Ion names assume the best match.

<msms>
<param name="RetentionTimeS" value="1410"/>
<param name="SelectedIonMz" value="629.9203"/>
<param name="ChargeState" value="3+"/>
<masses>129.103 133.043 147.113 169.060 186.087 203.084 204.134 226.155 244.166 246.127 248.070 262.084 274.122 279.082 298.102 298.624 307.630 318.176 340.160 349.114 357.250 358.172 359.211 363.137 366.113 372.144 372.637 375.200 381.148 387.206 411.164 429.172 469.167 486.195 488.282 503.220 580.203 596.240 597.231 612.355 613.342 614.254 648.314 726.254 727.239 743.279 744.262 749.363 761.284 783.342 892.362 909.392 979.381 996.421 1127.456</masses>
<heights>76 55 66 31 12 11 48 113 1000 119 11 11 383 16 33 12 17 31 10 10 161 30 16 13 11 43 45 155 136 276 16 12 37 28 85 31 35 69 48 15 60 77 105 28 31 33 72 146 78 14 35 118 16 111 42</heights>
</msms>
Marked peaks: 147.113 -> y(1) +K, 204.134 -> y(2) +G, 318.176 -> y(3) +N, 375.200 -> y(4) +G, 488.282 -> y(5) +L, 648.314 -> y(6) +C(cam), 749.363 -> y(7) +T, 909.392 -> y(8) +C(cam), 996.421 -> y(9) +S, 1127.456 -> y(10) +M, 186.087 -> b(2) +QG, 429.172 -> b(4) +EN, 486.195 -> b(5) +G, 614.254 -> b(6) +Q, 761.284 -> b(7) +M(ox), 129.103 -> y(1)-H2O, 358.172 -> y(4)-NH3, 892.362 -> y(8)-NH3, 169.060 -> b(2)-NH3, 298.102 -> b(3)-NH3, 411.164 -> b(4)-H2O, 469.167 -> b(5)-NH3, 596.240 -> b(6)-H2O, 597.231 -> b(6)-NH3, 743.279 -> b(7)-H2O, 744.262 -> b(7)-NH3, 349.114 -> int SC(cam)T, 366.113 -> int M(ox)MS, 133.043 -> imm(C(cam))
Best candidate: QGENGQM(ox)MSC(cam)TC(cam)LGNGK
P(correct): 0.99
Lower-ranked matches: none
Molecular formula: C70H118N24O29S4
Intensity explained: 39%
Cleavages seen: 14 of 16
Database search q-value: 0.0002
Measured neutral mass: 1886.739 Da
Order not shown by the fragments: Q1-G2, E3-N4

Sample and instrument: The sample was obtained from Canis lupus familiaris. Sample conditions: strain: MDCK; material: small extracellular vesicles (100,000 g pellet) from conditioned medium; medium: culture medium without fetal bovine serum. Proteolysis was carried out with trypsin. The instrument in this experiment was Q Exactive.